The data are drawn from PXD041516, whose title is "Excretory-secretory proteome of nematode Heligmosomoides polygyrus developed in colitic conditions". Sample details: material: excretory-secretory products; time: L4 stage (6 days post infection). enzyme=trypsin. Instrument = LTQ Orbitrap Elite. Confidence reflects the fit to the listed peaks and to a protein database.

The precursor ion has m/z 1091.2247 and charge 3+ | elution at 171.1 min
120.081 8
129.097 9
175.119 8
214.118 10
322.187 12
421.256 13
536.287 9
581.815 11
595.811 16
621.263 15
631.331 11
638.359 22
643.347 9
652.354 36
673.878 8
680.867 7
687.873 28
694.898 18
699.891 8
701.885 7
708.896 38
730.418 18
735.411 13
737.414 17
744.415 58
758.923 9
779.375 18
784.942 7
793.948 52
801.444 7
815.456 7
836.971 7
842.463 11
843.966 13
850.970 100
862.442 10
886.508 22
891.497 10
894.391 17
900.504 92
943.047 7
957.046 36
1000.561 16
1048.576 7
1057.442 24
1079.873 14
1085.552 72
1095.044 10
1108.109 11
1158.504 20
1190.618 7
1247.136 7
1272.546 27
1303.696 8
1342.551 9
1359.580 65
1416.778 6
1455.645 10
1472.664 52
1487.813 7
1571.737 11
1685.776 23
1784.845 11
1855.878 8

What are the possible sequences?
SDRFDKLGTGLLLAVNVLSNTYDNEDVFR
Conf.: very high
Alternatives: none

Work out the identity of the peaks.
120.081 = immonium F, 175.119 = y(1), 214.118 = internal VN, 322.187 = y(2), 421.256 = y(3), 536.287 = y(4), 595.811 = b(11)^2+, 621.263 = b(5), 643.347 = b(12)-18^2+, 652.354 = b(12)^2+, 699.891 = b(13)-18^2+, 708.896 = b(13)^2+, 735.411 = b(14)-18^2+, 744.415 = b(14)^2+, 779.375 = y(6), 784.942 = b(15)-18^2+, 793.948 = b(15)^2+, 842.463 = b(16)-17^2+, 850.970 = b(16)^2+, 862.442 = b(7), 891.497 = b(17)-18^2+, 894.391 = y(7), 900.504 = b(17)^2+, 957.046 = b(18)^2+, 1000.561 = b(19)^2+, 1048.576 = b(20)-18^2+, 1085.552 = precursor-17^3+, 1108.109 = b(21)^2+, 1158.504 = y(9), 1190.618 = b(11), 1272.546 = y(10), 1303.696 = b(12), 1342.551 = y(11)-17, 1359.580 = y(11), 1416.778 = b(13), 1455.645 = y(12)-17, 1472.664 = y(12), 1487.813 = b(14), 1571.737 = y(13), 1685.776 = y(14), 1784.845 = y(15), 1855.878 = y(16)

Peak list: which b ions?
b5, b7, b11, b12, b13, b14, b15, b16, b17, b18, b19 and b21.

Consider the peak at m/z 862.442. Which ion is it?
The peak at m/z 862.442 comes from b(7), that is, the first 7 residues (SDRFDKL), charge 1+.

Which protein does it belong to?
GLOBIN domain-containing protein (HPBE_LOCUS21819, A0A183GH14), residues 82 to 110; it is shared, with other genes numbering 3.